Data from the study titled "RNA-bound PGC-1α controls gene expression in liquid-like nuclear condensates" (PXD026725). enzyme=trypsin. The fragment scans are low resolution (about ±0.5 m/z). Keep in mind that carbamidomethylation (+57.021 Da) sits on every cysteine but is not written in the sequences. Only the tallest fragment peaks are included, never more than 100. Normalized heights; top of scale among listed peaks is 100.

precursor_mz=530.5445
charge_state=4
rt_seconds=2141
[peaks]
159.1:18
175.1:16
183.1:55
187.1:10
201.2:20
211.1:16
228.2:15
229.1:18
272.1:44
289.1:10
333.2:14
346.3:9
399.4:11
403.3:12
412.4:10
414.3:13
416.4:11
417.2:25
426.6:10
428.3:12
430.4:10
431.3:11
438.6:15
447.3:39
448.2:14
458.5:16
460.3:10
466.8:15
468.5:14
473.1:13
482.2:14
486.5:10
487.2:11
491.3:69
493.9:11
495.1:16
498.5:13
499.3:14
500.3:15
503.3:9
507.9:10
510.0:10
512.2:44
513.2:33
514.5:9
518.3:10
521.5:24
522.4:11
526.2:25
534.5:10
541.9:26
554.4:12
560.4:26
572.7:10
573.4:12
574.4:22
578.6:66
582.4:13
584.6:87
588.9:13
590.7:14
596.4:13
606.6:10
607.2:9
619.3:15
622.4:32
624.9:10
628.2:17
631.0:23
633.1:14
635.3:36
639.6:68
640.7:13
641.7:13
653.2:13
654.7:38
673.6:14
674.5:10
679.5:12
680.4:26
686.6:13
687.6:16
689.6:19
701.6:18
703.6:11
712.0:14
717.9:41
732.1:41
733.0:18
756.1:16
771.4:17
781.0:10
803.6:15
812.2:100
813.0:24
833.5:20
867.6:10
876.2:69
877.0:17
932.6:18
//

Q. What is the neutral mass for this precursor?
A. Neutral mass: 2118.149 Da; formula: (m/z − 1.00728) × 4.

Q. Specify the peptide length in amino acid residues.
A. Number of residues: 19.

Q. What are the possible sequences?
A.
1) GTPIKCGQPIRLTHINTGR	high, 99%

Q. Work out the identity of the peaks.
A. 175.1 (y1) | 333.2 (y3) | 447.3 (y4) | 560.4 (y5) | 534.5 (y9^2) | 639.6 (y11^2) | 732.1 (y13^2) | 812.2 (y14^2) | 876.2 (y15^2) | 584.6 (y15^3) | 932.6 (y16^2) | 622.4 (y16^3) | 654.7 (y17^3) | 159.1 (b2) | 712.0 (b13^2) | 228.2 (a3) | 448.2 (y4 13C)

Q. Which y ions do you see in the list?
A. y1, y3, y4, y5, y9, y11, y13, y14, y15, y16 and y17.

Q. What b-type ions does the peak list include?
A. b2 and b13.

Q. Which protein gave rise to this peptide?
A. Stromal cell-derived factor 2 (Sdf2, Q9DCT5), residues 83 to 101.

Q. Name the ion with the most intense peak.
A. Peak m/z 812.2 -> y14^2: the last 14 residues (CGQPIRLTHINTGR), charge 2+.